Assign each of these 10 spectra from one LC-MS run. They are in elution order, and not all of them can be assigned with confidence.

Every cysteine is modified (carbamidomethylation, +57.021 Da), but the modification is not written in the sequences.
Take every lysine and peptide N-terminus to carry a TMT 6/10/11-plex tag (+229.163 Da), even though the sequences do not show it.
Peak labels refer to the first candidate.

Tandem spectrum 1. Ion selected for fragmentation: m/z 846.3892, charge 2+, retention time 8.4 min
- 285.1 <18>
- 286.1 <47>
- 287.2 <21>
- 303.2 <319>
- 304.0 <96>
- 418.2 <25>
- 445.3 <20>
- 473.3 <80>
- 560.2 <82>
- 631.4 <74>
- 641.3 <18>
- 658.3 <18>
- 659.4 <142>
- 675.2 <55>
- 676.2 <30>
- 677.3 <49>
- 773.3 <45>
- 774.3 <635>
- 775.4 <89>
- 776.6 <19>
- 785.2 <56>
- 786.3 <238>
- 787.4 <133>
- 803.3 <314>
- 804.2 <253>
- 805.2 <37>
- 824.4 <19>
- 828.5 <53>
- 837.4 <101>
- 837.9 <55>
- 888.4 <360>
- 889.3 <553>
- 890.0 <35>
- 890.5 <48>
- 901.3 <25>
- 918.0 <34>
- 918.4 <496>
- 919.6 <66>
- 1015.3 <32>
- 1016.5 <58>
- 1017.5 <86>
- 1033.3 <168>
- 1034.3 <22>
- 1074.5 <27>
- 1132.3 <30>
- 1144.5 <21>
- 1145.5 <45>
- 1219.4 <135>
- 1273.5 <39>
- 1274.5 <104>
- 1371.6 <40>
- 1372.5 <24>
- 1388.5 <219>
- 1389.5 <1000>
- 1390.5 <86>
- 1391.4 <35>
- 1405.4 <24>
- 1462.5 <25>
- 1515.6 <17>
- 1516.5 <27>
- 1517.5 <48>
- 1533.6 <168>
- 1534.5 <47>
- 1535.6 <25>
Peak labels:
  303.2 y2 +QR
  418.2 y3 +D
  675.2 y6 +GAE
  803.3 y7 +Q
  918.4 y8 +D
  1033.3 y9 +N[Deamidated]
  1132.3 y10 +V
  1219.4 y11 +S
  1405.4 y13 +GE
  473.3 b3 +GGE
  560.2 b4 +S
  659.4 b5 +V
  774.3 b6 +N[Deamidated]
  889.3 b7 +D
  1017.5 b8 +Q
  1074.5 b9 +G
  1145.5 b10 +A
  1274.5 b11 +E
  1389.5 b12 +D
  1517.5 b13 +Q
  285.1 y2-H2O
  286.1 y2-NH3
  658.3 y6-NH3
  785.2 y7-H2O
  786.3 y7-NH3
  901.3 y8-NH3
  1015.3 y9-H2O
  1388.5 y13-NH3
  641.3 b5-H2O
  1371.6 b12-H2O
  445.3 a3
  631.4 a5
  837.4 precursor-H2O++
  676.2 y6 iso1
  775.4 b6 iso1
  787.4 y7-NH3 iso1
  919.6 y8 iso1
  1034.3 y9 iso1
  1390.5 b12 iso1
Putative peptide: GGESVN[Deamidated]DQGAEDQR [good]

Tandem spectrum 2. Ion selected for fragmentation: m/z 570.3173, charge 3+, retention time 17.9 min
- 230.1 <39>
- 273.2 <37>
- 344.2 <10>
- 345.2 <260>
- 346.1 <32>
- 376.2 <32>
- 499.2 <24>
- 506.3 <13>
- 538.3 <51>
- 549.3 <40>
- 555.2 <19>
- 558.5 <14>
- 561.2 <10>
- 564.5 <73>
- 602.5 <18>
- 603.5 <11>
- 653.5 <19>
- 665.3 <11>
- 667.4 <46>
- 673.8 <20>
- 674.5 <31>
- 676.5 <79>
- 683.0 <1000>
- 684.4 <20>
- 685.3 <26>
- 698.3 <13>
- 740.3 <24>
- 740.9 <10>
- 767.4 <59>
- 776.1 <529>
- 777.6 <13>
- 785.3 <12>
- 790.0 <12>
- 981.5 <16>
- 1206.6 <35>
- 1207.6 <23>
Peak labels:
  376.2 y1 +K
  785.3 y5
  683.0 y10++
  345.2 b1 +D
  667.4 b10++
  767.4 y5-H2O
  673.8 y10-H2O++
  564.5 precursor-H2O+++
Putative peptide: DPQQIISGNEK + a sodium ion in place of a proton (+21.982 Da) (site open) [speculative]

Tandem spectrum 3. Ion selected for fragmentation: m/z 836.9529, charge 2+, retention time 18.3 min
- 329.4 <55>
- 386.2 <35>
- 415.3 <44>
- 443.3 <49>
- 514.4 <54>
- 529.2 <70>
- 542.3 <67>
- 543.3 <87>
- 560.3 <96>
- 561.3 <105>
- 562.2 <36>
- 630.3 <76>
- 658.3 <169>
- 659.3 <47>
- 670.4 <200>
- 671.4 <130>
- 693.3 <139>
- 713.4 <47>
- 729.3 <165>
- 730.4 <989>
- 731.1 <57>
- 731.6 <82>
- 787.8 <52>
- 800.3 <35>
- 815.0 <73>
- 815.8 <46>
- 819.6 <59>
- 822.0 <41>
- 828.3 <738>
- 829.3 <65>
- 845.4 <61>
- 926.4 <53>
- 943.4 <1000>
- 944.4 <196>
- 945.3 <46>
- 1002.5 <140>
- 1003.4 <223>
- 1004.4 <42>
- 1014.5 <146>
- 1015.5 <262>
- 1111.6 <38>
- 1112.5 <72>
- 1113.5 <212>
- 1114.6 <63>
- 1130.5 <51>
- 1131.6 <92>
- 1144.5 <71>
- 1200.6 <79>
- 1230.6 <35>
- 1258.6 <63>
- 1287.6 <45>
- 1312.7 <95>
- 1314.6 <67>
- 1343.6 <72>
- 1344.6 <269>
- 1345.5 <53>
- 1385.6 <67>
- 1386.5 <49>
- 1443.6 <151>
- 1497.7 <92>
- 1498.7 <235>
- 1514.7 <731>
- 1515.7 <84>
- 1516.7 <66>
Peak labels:
  560.3 y5
  659.3 y6 +V
  730.4 y7 +A
  845.4 y8 +D
  1015.5 y10 +AV
  1144.5 y11 +E
  1258.6 y12 +N
  415.3 b2 +GQ
  529.2 b3 +N
  658.3 b4 +E
  729.3 b5 +A
  943.4 b7 +VD
  1014.5 b8 +A
  1113.5 b9 +V
  1200.6 b10 +S
  1314.6 b11 +N
  1385.6 b12 +A
  1498.7 b13 +I
  542.3 y5-H2O
  543.3 y5-NH3
  713.4 y7-NH3
  630.3 a4
  800.3 a6
  1114.6 b9 iso1
  1386.5 b12 iso1
Putative peptide: GQNEAVDAVSNAIR [firm]

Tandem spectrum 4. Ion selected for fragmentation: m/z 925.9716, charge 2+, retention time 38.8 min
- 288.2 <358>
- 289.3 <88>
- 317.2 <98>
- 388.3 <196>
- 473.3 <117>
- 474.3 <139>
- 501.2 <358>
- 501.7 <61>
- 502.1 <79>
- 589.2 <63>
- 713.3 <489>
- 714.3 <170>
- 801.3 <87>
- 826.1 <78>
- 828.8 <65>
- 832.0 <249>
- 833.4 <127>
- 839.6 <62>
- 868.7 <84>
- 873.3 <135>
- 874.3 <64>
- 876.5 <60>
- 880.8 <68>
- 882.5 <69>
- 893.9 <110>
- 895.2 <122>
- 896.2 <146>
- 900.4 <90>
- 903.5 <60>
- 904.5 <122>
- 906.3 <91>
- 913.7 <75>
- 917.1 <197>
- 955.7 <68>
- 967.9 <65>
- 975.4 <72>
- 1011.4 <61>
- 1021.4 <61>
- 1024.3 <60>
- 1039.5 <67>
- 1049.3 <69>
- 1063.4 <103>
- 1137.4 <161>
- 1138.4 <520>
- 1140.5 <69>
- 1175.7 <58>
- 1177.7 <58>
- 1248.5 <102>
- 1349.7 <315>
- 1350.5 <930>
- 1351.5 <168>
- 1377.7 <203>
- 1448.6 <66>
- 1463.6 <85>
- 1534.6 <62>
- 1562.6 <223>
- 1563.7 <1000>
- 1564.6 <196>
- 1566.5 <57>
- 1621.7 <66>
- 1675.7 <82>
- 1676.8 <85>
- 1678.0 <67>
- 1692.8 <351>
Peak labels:
  288.2 y2 +IR
  474.3 y4 +AD
  1138.4 y9
  1350.5 y11 +PD
  1463.6 y12 +L
  1534.6 y13 +A
  317.2 b1 +S
  388.3 b2 +A
  501.2 b3 +L
  713.3 b5 +PD
  873.3 b6 +C
  1248.5 b9 +Q[Deamidated]FV
  1377.7 b10 +E
  1448.6 b11 +A
  1563.7 b12 +D
  473.3 a3
  1349.7 a10
  917.1 precursor-H2O++
  714.3 b5 iso1
  874.3 b6 iso1
  1351.5 y11 iso1
  1564.6 b12 iso1
Putative peptide: SALPDCQ[Deamidated]FVEADIR [good]

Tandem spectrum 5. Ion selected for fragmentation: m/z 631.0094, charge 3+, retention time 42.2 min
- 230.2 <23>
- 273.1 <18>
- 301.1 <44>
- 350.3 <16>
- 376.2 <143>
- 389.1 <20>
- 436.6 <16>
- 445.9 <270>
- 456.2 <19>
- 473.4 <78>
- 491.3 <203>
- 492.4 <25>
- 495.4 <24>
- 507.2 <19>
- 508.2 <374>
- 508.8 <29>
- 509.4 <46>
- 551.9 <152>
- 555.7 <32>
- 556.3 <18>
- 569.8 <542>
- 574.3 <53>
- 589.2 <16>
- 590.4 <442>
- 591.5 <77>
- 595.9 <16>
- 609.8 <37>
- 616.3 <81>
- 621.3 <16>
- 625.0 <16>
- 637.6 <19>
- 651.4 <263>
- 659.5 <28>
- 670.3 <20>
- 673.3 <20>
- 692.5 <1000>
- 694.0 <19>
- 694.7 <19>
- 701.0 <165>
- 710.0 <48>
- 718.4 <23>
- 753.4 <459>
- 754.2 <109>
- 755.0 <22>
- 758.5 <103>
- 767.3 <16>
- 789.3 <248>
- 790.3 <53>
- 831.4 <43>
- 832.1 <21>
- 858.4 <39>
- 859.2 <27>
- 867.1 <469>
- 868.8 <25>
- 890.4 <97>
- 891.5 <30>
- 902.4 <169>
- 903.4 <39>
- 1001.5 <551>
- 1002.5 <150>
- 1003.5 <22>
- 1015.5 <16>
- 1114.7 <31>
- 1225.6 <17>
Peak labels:
  376.2 y1 +K
  491.3 y2 +D
  590.4 y3 +V
  753.4 y4 +Y
  890.4 y5 +H
  445.9 y5++
  495.4 y6++ +V
  551.9 y7++ +I
  609.8 y8++ +D
  718.4 y10++ +SM
  789.3 b5
  902.4 b6 +I
  1001.5 b7 +V
  569.8 b8++ +H
  651.4 b9++ +Y
  701.0 b10++ +V
  758.5 b11++ +D
  591.5 y3 iso1
  754.2 y4 iso1
  790.3 b5 iso1
  891.5 y5 iso1
  903.4 b6 iso1
  1002.5 b7 iso1
Putative peptide: PESMDIVHYVDK [firm]

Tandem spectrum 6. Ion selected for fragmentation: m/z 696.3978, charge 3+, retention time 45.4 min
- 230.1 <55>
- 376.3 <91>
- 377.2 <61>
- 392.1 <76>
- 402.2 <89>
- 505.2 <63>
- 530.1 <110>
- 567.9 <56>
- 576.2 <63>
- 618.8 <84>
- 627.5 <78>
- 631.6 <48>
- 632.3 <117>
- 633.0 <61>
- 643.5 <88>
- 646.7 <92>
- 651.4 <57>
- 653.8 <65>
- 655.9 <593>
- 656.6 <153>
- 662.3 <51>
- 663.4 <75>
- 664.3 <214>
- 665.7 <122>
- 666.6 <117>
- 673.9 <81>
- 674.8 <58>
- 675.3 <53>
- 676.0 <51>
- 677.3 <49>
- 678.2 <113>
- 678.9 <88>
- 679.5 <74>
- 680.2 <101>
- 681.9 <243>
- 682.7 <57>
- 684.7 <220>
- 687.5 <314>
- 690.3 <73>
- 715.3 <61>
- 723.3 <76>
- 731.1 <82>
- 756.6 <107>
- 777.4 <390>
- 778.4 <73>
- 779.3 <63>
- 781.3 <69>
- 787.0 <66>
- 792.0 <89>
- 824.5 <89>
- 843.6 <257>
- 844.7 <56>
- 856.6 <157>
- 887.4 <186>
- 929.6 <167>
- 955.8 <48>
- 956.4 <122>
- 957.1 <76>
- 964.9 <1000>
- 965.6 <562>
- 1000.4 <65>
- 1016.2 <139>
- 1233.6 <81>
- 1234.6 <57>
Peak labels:
  376.3 y1 +K
  505.2 y2 +E
  576.2 y3 +A
  723.3 y4 +F
  824.5 y5 +T
  655.9 y7++ +KE
  787.0 y9++ +FD
  843.6 y10++ +L
  402.2 b2 +GD
  662.3 b4 +LF
  777.4 b5 +D
  567.9 b6++ +K
  632.3 b7++ +E
  756.6 b9++ +TF
  792.0 b10++ +A
  856.6 b11++ +E
  673.9 b8-H2O++
  778.4 b5 iso1
Putative peptide: GDLFDKETFAEK [firm]

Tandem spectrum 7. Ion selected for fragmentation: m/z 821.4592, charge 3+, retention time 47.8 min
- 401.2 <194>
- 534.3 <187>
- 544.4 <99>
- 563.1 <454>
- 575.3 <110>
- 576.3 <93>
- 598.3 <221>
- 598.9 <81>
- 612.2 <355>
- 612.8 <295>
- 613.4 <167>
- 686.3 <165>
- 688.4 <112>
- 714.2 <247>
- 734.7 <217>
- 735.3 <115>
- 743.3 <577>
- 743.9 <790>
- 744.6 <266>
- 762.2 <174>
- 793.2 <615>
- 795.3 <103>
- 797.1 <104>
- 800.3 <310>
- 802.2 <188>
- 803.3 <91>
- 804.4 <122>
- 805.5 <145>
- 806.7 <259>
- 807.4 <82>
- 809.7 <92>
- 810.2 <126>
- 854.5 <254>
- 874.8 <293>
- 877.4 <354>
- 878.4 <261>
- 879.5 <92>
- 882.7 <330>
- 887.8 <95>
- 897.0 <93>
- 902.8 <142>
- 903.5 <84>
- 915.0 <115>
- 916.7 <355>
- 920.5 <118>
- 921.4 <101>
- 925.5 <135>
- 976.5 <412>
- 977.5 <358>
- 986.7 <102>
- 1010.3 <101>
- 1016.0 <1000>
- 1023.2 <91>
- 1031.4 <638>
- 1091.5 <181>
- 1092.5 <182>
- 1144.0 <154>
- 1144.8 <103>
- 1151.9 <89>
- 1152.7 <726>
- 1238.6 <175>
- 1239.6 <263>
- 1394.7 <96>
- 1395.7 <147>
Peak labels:
  401.2 y3 +ILR
  714.2 y6 +TPD
  877.4 y7 +Y
  976.5 y8 +V
  1091.5 y9 +D
  1238.6 y10 +F
  1394.7 y12 +GV
  762.2 y13++ +Q
  887.8 y15++ +HN[Deamidated]
  688.4 b2 +KT
  563.1 b6++
  612.8 b7++ +V
  686.3 b8++ +F
  743.9 b9++ +D
  793.2 b10++ +V
  874.8 b11++ +Y
  925.5 b12++ +T
  1031.4 b14++ +PD
  807.4 b3-H2O
  916.7 b12-H2O++
Putative peptide: KTHN[Deamidated]QGVFDVYTPDILR [speculative]; KTHNQ[Deamidated]GVFDVYTPDILR [speculative]; KTHNQGVFDVYTPDILR picked at isotope +1 [speculative]

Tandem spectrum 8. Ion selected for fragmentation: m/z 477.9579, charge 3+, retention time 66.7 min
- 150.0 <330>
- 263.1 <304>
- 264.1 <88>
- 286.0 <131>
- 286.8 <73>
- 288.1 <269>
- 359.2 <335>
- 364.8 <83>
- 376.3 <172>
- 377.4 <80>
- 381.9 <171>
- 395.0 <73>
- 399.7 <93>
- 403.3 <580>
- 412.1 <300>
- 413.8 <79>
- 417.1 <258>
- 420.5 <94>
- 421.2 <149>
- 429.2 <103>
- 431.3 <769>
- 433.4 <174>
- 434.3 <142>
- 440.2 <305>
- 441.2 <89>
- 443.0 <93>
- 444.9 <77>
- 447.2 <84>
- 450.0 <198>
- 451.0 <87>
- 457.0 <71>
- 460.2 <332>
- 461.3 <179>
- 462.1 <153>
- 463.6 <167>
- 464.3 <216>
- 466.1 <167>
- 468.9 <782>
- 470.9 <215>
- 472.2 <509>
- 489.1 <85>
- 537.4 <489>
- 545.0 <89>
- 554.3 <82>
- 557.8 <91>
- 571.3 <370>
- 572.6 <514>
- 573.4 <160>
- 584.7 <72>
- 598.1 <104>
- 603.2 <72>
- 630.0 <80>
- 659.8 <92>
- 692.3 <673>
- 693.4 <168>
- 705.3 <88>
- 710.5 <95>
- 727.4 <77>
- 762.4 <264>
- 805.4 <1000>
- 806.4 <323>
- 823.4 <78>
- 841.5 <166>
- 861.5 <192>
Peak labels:
  288.1 y2 +IR
  359.2 y3 +A
  472.2 y4 +I
  571.3 y5 +V
  286.0 y5++
  727.4 y7 +GV
  429.2 b2 +QA
  705.3 b4 +FE
  762.4 b5 +G
  381.9 b5++
  861.5 b6 +V
  431.3 b6++
  537.4 b8++ +VI
  572.6 b9++ +A
  554.3 y5-NH3
  412.1 b2-NH3
Putative peptide: QAFEGVVIAIR [firm]

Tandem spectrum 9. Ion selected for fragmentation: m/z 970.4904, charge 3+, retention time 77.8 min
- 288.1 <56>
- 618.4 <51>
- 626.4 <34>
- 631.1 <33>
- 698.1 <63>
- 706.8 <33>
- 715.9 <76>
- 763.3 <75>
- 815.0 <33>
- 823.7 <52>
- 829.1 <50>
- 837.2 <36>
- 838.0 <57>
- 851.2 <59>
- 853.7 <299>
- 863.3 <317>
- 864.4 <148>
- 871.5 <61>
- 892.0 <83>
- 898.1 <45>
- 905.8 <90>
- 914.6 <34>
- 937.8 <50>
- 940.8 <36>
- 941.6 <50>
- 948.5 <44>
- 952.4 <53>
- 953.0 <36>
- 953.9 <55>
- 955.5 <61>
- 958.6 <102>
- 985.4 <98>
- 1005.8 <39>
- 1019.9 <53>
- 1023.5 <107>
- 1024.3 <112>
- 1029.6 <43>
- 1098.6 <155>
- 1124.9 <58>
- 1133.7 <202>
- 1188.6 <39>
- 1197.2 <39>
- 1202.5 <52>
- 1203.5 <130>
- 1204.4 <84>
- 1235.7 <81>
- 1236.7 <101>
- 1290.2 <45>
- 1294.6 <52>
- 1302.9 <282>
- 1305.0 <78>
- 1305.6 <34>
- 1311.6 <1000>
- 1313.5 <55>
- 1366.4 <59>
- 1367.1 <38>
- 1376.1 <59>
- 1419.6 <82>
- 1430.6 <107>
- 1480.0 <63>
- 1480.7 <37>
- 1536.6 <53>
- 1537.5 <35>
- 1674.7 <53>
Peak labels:
  288.1 y2 +LR
  871.5 y7
  985.4 y8 +N
  1098.6 y9 +L
  1235.7 y10 +H
  618.4 y10++
  853.7 y14++
  1023.5 y17++ +PQD
  1197.2 y20++ +N[Deamidated]MT
  1305.6 y22++ +SE
  763.3 b5
  1480.7 b11
  1674.7 b13 +GH
  838.0 b13++
  1019.9 b16++ +HLN
  1133.7 b18++ +NL
  1311.6 b21++ +QLD
  626.4 y5-H2O
  953.9 b15-H2O++
  1302.9 b21-H2O++
Putative peptide: ASEN[Deamidated]MTPQDYIGHHLNNLQLDLR [fair]; ASENMTPQ[Deamidated]DYIGHHLNNLQLDLR [speculative]
Positional isomers that this scan does not fully resolve.

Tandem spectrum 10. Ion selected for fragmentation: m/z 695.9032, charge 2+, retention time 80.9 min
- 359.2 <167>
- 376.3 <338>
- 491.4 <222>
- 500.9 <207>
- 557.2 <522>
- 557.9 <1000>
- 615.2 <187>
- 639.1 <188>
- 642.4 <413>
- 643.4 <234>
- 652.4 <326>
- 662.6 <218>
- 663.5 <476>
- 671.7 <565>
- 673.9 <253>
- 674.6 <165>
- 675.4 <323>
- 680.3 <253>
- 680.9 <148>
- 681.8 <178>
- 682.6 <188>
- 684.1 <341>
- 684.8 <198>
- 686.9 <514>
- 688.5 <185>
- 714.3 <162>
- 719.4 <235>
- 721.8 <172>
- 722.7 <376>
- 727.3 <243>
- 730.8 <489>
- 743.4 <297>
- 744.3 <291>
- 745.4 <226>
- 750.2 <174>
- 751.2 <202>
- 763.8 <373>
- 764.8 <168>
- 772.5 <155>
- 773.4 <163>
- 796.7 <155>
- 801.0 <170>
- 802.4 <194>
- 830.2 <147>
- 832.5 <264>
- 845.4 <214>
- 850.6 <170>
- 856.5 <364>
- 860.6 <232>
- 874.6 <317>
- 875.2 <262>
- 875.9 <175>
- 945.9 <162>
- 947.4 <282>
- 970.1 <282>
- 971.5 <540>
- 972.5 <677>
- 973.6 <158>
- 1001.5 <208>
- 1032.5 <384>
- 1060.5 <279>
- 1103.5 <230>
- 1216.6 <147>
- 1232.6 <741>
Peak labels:
  359.2 y3 +AIR
  860.6 y8
  947.4 y9 +S
  1060.5 y10 +L
  719.4 b5
  832.5 b6 +L
  1032.5 b8 +AE
  1103.5 b9 +A
  1216.6 b10 +I
  686.9 precursor-H2O++
Putative peptide: TLSGMLAEAIR [good]

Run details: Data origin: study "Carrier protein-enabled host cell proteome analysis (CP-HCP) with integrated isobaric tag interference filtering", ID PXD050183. The sample derives from Escherichia coli. Conditions of this sample: strain: DH5-alpha; material: cell lysate digest; medium: LB broth. Proteins were cut into peptides with trypsin. Instrument used: Orbitrap Fusion. Fragmentation used: CID. Fragment masses are of low resolution, good to about 0.5 m/z.